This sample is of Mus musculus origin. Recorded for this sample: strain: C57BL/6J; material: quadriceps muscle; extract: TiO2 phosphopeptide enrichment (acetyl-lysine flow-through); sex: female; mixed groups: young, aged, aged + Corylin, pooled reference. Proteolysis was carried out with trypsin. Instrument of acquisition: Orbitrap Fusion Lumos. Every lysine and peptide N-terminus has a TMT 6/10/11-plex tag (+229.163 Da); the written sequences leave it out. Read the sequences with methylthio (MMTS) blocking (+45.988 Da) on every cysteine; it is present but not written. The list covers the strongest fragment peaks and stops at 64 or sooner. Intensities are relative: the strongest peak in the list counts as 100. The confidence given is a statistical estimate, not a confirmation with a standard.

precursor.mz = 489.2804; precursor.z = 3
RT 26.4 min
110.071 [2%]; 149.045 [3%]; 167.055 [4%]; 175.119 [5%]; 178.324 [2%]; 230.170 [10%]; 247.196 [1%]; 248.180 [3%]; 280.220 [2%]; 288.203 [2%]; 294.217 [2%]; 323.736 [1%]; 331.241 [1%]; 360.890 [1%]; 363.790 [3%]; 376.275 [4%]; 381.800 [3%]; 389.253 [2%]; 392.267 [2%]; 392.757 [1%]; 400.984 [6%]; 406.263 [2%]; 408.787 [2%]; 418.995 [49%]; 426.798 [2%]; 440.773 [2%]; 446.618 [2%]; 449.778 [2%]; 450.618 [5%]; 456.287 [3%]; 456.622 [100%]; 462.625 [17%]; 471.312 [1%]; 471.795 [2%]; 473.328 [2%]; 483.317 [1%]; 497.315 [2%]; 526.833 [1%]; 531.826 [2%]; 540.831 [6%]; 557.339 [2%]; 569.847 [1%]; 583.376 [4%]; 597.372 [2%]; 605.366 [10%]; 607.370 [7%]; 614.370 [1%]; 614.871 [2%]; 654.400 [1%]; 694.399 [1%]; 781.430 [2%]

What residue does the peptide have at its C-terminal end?
Arginine (R).

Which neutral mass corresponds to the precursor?
The value is 1464.819 Da, the product of (m/z − 1.00728) and 3.

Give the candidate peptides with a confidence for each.
KSHS[Phospho]LSIR [highly likely, 85%] or KSHSLS[Phospho]IR [less likely, 10%]
These differ only in where the modification sits.

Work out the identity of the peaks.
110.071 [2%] imm H; 149.045 [3%] ?; 167.055 [4%] ?; 175.119 [5%] y_1; 178.324 [2%] ?; 230.170 [10%] tag ion; 247.196 [1%] ?; 248.180 [3%] ?; 280.220 [2%] ?; 288.203 [2%] y_2; 294.217 [2%] b_1 2+; 323.736 [1%] ?; 331.241 [1%] ?; 360.890 [1%] ?; 363.790 [3%] ?; 376.275 [4%] ?; 381.800 [3%] ?; 389.253 [2%] ?; 392.267 [2%] ?; 392.757 [1%] ?; 400.984 [6%] ?; 406.263 [2%] b_3 2+; 408.787 [2%] ?; 418.995 [49%] ?; 426.798 [2%] ?; 440.773 [2%] b_4-H3PO4 2+; 446.618 [2%] ?; 449.778 [2%] ?; 450.618 [5%] ?; 456.287 [3%] ?; 456.622 [100%] precursor-H3PO4 3+; 462.625 [17%] ?; 471.312 [1%] ?; 471.795 [2%] ?; 473.328 [2%] ?; 483.317 [1%] ?; 497.315 [2%] b_5-H3PO4 2+; 526.833 [1%] ?; 531.826 [2%] ?; 540.831 [6%] b_6-H3PO4 2+; 557.339 [2%] y_5-H3PO4; 569.847 [1%] ?; 583.376 [4%] ?; 597.372 [2%] b_7-H3PO4 2+; 605.366 [10%] ?; 607.370 [7%] ?; 614.370 [1%] ?; 614.871 [2%] ?; 654.400 [1%] ?; 694.399 [1%] y_6-H3PO4; 781.430 [2%] y_7-H3PO4

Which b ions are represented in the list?
b1 and b3.

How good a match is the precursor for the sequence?
theoretical_mz=489.2813; error=-1.8 ppm.

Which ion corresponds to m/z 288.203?
The peak at m/z 288.203 belongs to y_2, i.e. the last 2 residues (IR), charge 1+.